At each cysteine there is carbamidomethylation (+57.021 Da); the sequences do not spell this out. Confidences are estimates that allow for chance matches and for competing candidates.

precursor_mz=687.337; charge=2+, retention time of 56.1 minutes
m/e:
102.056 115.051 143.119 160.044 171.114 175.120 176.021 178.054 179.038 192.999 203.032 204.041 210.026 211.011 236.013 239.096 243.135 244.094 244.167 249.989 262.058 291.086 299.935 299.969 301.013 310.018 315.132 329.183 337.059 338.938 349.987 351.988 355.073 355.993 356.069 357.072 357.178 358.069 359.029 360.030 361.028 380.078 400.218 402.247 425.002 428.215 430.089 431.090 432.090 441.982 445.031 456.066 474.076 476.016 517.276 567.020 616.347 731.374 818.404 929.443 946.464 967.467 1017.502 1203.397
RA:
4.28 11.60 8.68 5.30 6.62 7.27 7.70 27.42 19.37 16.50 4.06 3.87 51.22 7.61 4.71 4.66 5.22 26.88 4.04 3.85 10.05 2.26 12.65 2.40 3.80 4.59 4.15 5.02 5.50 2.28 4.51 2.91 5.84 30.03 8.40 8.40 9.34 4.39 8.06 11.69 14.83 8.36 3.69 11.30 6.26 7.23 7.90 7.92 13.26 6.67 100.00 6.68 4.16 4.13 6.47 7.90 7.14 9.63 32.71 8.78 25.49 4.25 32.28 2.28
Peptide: GGELAQSDVDGAVR
Match confidence: secure, 99%
Matched intensity: 29%
Cleavages seen: 10 of 13
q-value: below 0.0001
Precursor neutral mass: 1372.659 Da
Fragment matches: 175.120 -> y1, 402.247 -> y4, 517.276 -> y5, 616.347 -> y6, 731.374 -> y7, 818.404 -> y8, 946.464 -> y9, 1017.502 -> y10, 115.051 -> b2, 244.094 -> b3, 357.178 -> b4, 428.215 -> b5, 929.443 -> y9-NH3, 329.183 -> a4, 400.218 -> a5, 102.056 -> imm(E)

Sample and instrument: Digestion protease: trypsin. Measured on Q Exactive.